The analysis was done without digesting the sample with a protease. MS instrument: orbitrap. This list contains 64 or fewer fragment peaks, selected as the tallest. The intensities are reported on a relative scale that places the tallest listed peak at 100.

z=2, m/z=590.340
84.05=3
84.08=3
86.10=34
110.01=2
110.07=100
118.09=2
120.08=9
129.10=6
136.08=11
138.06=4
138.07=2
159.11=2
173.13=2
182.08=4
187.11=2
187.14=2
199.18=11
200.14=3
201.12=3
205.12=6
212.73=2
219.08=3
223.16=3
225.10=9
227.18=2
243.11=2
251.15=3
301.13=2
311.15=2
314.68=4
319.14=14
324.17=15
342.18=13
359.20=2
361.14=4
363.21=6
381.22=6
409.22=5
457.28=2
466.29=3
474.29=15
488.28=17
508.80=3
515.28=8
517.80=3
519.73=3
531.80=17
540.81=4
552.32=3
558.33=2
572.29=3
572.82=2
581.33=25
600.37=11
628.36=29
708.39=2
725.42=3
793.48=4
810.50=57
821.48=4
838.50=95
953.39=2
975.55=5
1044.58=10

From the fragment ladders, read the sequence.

Neutral mass 1178.665 Da (precursor m/z 590.340, 2+).

y series from the C-terminal end, starting value H2O + H+ (19.018):
y1 118.09: +99.07 = V
y2 205.12: +87.03 = S
y3 342.18: +137.06 = H
y5 552.32: +210.14 = a gap consistent with L/I + P
The whole peptide (MH+) lies 627.35 above the last y ion, matching a gap that this step does not resolve

In the b series, reading runs from the N-terminus and begins at a proton (1.007):
b? 515.28: +514.27 = a gap that this step does not resolve
b? 628.36: +113.08 = L/I
b? 725.42: +97.06 = P
b? 838.50: +113.08 = L/I
b? 975.55: +137.05 = H
Remainder from the last b ion to MH+ minus water: 186.11 = a gap consistent with S + V

From these steps alone: <514.27>LPLHSV. I and L are not distinguished.

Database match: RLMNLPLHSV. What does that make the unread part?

- RLMN: calculated 514.269, observed 514.27
The whole peptide comes to 1178.659 Da, against 1178.665 measured.

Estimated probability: 99%
Assignments: Imm-H (110.07), b7 (838.50), a7 (810.50), Imm-L/I (86.10), b5 (628.36), precursor-H2O++ (581.33), b8++ (488.28), b9++ (531.80), y3-H2O (324.17), y3 (342.18), a5 (600.37), b9-H2O (1044.58), int. HS (225.10), b4 (515.28), y7-H2O++ (381.22), y2 (205.12), b6++ (363.21), b8 (975.55), b5++ (314.68), y5 (552.32), b6 (725.42), int. LH (251.15), int. LH-CO (223.16), y2-H2O (187.11), b6-NH3 (708.39), y1 (118.09)